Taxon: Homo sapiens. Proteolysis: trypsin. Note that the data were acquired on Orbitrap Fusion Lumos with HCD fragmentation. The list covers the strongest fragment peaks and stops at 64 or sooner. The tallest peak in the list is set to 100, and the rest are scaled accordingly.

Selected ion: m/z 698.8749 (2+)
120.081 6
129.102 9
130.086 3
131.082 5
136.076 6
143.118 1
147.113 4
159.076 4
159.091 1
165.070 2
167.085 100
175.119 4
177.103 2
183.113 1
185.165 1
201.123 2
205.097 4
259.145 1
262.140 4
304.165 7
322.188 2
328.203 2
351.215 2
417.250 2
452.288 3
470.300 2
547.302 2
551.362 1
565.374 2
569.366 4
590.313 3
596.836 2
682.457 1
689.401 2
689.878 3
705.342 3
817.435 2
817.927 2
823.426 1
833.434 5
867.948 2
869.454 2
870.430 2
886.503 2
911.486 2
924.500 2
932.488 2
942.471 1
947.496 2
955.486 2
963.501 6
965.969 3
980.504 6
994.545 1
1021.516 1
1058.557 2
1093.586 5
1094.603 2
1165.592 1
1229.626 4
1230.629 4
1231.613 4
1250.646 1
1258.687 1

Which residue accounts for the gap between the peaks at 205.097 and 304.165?
With a residue mass of 99.068, valine (V) matches the gap of 99.068.

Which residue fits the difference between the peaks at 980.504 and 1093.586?
That is a gap of 113.082, so it matches leucine or isoleucine (L/I) (residue mass 113.084).

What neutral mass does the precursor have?
Computed: 1395.735 Da. Method: (m/z − 1.00728) × 2.

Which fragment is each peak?
129.102 [y(1)-H2O] | 304.165 [b(3)] | 980.504 [y(9)] | 120.081 [imm(F)] | 833.434 [y(8)] | 1093.586 [y(10)] | 147.113 [y(1)] | 205.097 [b(2)] | 262.140 [y(2)] | 689.878 [precursor-H2O++] | 705.342 [y(7)] | 590.313 [y(6)] | 130.086 [y(1)-NH3] | 547.302 [y(10)++] | 932.488 [b(9)-NH3] | 417.250 [b(4)] | 177.103 [a(2)] | 596.836 [y(11)++] | 1250.646 [b(12)]

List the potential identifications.
GFVLFKDAASVDK
Reliability: 0.99

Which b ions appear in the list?
b2, b3, b4 and b12.